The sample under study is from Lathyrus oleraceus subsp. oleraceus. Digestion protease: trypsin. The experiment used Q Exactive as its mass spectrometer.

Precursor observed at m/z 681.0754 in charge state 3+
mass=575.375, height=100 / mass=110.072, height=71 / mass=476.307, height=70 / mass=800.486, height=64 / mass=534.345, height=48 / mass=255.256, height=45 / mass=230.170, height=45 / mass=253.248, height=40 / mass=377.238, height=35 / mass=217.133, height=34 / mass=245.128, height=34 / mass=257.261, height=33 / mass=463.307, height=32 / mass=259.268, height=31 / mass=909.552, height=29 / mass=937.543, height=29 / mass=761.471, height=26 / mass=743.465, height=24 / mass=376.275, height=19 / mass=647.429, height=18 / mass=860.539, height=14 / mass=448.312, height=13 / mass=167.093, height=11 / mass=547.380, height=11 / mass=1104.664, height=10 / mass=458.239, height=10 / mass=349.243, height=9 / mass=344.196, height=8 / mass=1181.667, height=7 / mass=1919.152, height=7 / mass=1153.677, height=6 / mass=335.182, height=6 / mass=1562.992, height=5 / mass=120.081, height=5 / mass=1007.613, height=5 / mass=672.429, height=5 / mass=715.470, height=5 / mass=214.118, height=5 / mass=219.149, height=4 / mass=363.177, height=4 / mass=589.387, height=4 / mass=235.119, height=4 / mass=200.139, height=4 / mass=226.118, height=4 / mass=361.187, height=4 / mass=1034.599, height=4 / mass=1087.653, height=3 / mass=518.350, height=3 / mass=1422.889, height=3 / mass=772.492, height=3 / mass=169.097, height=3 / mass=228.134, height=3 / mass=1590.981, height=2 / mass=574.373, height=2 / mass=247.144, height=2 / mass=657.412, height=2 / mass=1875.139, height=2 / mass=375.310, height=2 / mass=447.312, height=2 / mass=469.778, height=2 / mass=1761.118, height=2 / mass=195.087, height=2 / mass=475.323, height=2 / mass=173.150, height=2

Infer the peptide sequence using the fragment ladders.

The 3+ precursor ion, m/z 681.0754, has neutral mass 2040.204 Da.

y series, read from the C-terminus, beginning at water plus a proton (19.018):
y1 376.275: +357.257 = K(+229.16)
y2 463.307: +87.032 = S
y3 534.345: +71.038 = A
y4 647.429: +113.084 = L/I
y5 761.471: +114.042 = N
y6 860.539: +99.068 = V
y7 1007.613: +147.074 = F
y8 1104.664: +97.051 = P
Going from the last y ion to the whole peptide (MH+): 936.55 = unidentified residues

Starting from a proton (1.007), the b series reads from the N-terminus:
b1 377.238: +376.231 = F with the terminal +229.16
b2 476.307: +99.069 = V
b3 575.375: +99.068 = V
b4 672.429: +97.054 = P
b5 743.465: +71.036 = A
b6 800.486: +57.021 = G
b7 937.543: +137.057 = H
b8 1034.599: +97.056 = P
b9 1181.667: +147.068 = F

The match is (tmt)-FVVPAGHPFVNIASK(tmt) (calculated mass 2040.193 Da). Telling L from I takes more than these masses.

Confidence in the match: firm
Interpreted peaks: y1 +K(tmt) = 376.275, y2 +S = 463.307, y3 +A = 534.345, y4 +I = 647.429, y5 +N = 761.471, y6 +V = 860.539, y7 +F = 1007.613, y8 +P = 1104.664, b1 +(tmt)-F = 377.238, b2 +V = 476.307, b3 +V = 575.375, b4 +P = 672.429, b5 +A = 743.465, b6 +G = 800.486, b7 +H = 937.543, b8 +P = 1034.599, b9 +F = 1181.667, a1 = 349.243, a2 = 448.312, a3 = 547.380, a5 = 715.470, a6 = 772.492, a7 = 909.552, a9 = 1153.677, int. GH-CO = 167.093, int. PA = 169.097, int. GH = 195.087, int. NI-CO = 200.139, int. VN = 214.118, int. PF-CO = 217.133, int. FV-CO = 219.149, int. PAG = 226.118, int. NI = 228.134, int. HP = 235.119, int. PF = 245.128, int. FV = 247.144, int. PFV = 344.196, int. FVN = 361.187, int. PAGH = 363.177, int. PFVN = 458.239, imm(H) = 110.072, imm(F) = 120.081, cleaved tag = 230.170